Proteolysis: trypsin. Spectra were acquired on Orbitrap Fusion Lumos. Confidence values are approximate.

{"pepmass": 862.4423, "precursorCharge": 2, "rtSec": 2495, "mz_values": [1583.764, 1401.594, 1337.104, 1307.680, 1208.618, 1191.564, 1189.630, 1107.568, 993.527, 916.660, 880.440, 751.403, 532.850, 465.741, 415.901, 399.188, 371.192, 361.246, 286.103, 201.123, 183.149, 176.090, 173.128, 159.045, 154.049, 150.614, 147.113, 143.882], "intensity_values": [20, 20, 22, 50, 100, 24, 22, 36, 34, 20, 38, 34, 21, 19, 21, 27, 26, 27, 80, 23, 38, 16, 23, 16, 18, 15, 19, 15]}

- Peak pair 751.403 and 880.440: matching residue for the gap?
  A gap of 129.037 fits glutamate (E), residue mass 129.043.

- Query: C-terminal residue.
  K = lysine.

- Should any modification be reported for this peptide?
  No, none to report.

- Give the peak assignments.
  147.113 (y1), 361.246 (y3), 751.403 (y6), 880.440 (y7), 993.527 (y8), 1107.568 (y9), 1208.618 (y10), 1307.680 (y11), 286.103 (b3-H2O), 399.188 (b4-H2O), 173.128 (int SI-CO), 201.123 (int SI)

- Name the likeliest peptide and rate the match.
  ESSIVTNIENFETLK
Assignment confidence: confident, 99%

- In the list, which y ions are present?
  y1, y3, y6, y7, y8, y9, y10 and y11.

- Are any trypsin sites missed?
  No missed sites.

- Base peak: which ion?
  m/z 1208.618 represents y10, namely the last 10 residues (TNIENFETLK), charge 1+.